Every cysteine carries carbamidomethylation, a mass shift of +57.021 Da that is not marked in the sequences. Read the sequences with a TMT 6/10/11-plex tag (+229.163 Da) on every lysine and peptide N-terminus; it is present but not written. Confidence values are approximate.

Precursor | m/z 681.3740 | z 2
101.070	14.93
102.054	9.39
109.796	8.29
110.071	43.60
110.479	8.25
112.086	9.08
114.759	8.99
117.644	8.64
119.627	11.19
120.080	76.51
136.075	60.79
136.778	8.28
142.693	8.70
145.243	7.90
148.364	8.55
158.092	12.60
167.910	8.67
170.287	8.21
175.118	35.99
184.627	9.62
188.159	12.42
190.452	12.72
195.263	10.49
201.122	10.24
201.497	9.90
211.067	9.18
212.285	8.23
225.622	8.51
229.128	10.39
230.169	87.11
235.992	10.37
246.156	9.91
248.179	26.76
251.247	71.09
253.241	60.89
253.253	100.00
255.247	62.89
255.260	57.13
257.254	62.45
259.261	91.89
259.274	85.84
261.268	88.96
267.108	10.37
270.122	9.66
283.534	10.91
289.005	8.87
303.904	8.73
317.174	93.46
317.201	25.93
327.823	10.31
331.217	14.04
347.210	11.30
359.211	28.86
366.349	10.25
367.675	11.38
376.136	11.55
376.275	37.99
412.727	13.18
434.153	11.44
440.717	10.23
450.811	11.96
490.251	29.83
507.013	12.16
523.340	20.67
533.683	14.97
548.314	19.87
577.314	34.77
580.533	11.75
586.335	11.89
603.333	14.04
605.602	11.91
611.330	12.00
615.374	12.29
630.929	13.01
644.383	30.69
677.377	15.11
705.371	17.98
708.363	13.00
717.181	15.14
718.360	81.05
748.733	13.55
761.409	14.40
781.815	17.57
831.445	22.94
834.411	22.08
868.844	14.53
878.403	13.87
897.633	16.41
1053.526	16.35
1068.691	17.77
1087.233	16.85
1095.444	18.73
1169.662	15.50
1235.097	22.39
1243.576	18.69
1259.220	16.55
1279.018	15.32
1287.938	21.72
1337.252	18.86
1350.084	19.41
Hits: {"EMIDLWVAR": 0.90}
Modifications: only the fixed ones; Precursor mass error: -3.0 ppm; Intensity explained: 17%; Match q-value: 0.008; Source protein: Uncharacterized protein (MGAL_10B032488, A0A8B6H651); Organism: Mytilus galloprovincialis
Explained peaks: 102.054 (E immonium); 112.086 (R-NH3 immonium); 158.092 (y1-NH3); 175.118 (y1); 229.128 (y2-NH3); 230.169 (cleaved tag); 246.156 (y2); 331.217 (a1); 359.211 (b1); 490.251 (b2); 603.333 (b3); 644.383 (y5); 718.360 (b4); 831.445 (b5)

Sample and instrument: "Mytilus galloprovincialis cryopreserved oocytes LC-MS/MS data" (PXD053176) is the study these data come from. Sample source (organism): Mytilus galloprovincialis. Proteins were cut into peptides with trypsin. Data were collected on LTQ Orbitrap Elite.